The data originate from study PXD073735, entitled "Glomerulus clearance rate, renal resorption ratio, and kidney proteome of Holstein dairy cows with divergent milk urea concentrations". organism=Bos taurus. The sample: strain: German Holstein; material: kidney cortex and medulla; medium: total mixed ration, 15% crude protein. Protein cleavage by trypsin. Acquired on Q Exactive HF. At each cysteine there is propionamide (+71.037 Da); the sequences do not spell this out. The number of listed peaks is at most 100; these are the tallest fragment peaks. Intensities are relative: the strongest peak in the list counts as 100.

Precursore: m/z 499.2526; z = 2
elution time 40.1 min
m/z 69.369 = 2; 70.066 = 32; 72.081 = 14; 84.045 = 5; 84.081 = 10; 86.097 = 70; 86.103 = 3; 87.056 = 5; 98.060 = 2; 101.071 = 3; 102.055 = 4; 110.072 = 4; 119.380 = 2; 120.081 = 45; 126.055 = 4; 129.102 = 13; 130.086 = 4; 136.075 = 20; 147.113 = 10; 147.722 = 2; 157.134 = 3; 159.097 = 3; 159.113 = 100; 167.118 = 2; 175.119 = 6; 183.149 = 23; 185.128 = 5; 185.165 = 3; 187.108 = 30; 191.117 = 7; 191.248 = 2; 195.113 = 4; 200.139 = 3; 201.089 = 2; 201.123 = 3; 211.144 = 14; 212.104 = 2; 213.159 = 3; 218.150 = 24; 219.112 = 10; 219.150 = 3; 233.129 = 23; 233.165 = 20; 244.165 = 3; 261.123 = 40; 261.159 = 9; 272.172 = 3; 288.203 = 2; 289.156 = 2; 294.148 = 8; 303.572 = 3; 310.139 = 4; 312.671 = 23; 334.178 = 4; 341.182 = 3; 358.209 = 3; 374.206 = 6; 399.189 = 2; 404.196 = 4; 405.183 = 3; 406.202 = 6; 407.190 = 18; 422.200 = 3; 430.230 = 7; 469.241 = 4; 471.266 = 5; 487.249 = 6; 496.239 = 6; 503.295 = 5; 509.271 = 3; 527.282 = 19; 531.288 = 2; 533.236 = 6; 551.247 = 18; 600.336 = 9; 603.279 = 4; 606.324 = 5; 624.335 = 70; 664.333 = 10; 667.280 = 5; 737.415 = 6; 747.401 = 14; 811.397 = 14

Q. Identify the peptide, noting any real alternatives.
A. SVFLEQM(+15.99)K
ID confidence: 0.99
Lower-ranked matches: none

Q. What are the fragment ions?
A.
m/z 72.081: imm V
m/z 84.045: imm E-H2O
m/z 84.081: imm K-NH3
m/z 86.097: imm L/I
m/z 101.071: imm Q
m/z 102.055: imm E
m/z 120.081: imm F
m/z 129.102: y1-H2O
m/z 130.086: y1-NH3
m/z 147.113: y1
m/z 159.113: a2
m/z 187.108: b2
m/z 294.148: y2
m/z 334.178: b3
m/z 358.209: y3-CH4SO
m/z 404.196: y3-H2O
m/z 405.183: y3-NH3
m/z 406.202: y6²⁺
m/z 487.249: y4-CH4SO
m/z 533.236: y4-H2O
m/z 551.247: y4
m/z 600.336: y5-CH4SO
m/z 664.333: y5
m/z 747.401: y6-CH4SO
m/z 811.397: y6
Apparently also in the isolation window: YPIPPPDAK, charge 2, m/z 499.27; its peaks: y2 218.150, b2 261.123, b3 374.206, y4 430.230, y5 527.282, y6 624.335, y7 737.415